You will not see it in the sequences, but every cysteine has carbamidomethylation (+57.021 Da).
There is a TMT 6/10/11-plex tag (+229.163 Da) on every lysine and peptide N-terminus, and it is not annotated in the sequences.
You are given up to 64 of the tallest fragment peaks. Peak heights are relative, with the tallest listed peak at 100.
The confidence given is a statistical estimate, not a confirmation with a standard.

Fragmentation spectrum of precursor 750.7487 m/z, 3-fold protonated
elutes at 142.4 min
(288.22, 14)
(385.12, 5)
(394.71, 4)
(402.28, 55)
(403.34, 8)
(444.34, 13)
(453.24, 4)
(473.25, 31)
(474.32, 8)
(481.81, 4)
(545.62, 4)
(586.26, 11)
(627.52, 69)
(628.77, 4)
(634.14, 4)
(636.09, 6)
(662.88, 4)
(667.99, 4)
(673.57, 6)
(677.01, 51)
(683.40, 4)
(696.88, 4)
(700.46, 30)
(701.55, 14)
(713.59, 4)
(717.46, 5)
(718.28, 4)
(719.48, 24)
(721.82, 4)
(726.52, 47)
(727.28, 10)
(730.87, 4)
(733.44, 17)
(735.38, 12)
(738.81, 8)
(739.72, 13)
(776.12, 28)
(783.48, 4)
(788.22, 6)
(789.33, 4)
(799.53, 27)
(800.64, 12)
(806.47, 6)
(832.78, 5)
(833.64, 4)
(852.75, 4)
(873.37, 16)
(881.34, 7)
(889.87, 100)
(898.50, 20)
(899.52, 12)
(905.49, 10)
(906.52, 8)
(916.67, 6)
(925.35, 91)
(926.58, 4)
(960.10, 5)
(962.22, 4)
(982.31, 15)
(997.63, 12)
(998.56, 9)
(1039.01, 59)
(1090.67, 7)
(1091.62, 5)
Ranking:
  DSSSISVGQYVVVNLANIR (99%)
Modified residues: only the fixed ones | Molecular formula: C95[13C]4H165N26[15N]O32 | Theoretical neutral mass: 2249.2219 Da | Precursor error: +1.1 ppm | Bonds covered: 13 of 18 | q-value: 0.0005 | Protein: Tenascin (PAPYR_951, A0ABQ8UT77) | Position in protein: 1049-1067 | Neutral mass: 2249.224 Da | Cleavage: one end was not made by the enzyme
Ions assigned: y2 (288.22), y3 (402.28), y3 iso1 (403.34), y4 (473.25), y4 iso1 (474.32), y5 (586.26), b10(2+) (627.52), y12(2+) (673.57), b11(2+) (677.01), y6-NH3 (683.40), y6 (700.46), y6 iso1 (701.55), b12-H2O(2+) (717.46), b5 (719.48), b12(2+) (726.52), b13(2+) (776.12), y7 (799.53), y7 iso1 (800.64), b6 (806.47), b15(2+) (889.87), y8 (898.50), y8 iso1 (899.52), b7 (905.49), b16(2+) (925.35), b17(2+) (982.31), y9 (997.63), y9 iso1 (998.56), b18(2+) (1039.01), b9 (1090.67), b9 iso1 (1091.62)

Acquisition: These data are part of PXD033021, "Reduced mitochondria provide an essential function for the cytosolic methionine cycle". The analysed material came from Paratrimastix pyriformis. Recorded for this sample: material: cells; tmt channels: differential centrifugation subcellular fractions (LOPIT). Enzyme: trypsin. Setup: Orbitrap Fusion, CID. Fragment masses are of low resolution, good to about 0.5 m/z.